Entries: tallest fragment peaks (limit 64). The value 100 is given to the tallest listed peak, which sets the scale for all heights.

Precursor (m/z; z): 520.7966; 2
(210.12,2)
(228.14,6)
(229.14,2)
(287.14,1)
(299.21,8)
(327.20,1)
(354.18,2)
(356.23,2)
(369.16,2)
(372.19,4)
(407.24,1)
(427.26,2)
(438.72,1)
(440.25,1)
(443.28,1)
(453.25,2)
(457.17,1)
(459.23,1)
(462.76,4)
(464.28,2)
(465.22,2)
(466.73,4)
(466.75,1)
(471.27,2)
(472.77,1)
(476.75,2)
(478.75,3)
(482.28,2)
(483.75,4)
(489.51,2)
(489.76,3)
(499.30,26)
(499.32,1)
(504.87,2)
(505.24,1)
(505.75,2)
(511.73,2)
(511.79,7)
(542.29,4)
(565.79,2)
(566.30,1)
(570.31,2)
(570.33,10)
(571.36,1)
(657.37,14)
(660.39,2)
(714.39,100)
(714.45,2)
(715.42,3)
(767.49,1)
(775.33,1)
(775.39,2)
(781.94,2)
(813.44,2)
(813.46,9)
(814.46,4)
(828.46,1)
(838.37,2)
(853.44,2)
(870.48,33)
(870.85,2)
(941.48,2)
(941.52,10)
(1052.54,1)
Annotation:
y4: 499.30
y5 +A: 570.33
y6 +S: 657.37
y7 +G: 714.39
y8 +V: 813.46
y8^2: 407.24
y9 +G: 870.48
y10 +A: 941.52
y10^2: 471.27
b3 +VAG: 228.14
b4 +V: 327.20
b7 +GSA: 542.29
y4-NH3: 482.28
y9-NH3: 853.44
b3-H2O: 210.12
b6-H2O: 453.25
prec-H2O^2: 511.79
Potential peptides:
1. VAGVGSAPQVR | 99%
Modified residues: none; Theoretical neutral mass: 1039.5774 Da; Bonds covered: 7 of 10; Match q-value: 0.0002; Organism: Bos taurus

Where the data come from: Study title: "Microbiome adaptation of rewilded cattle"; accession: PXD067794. Biological source: Bos taurus. Digestion: trypsin. Instrument: timsTOF Pro.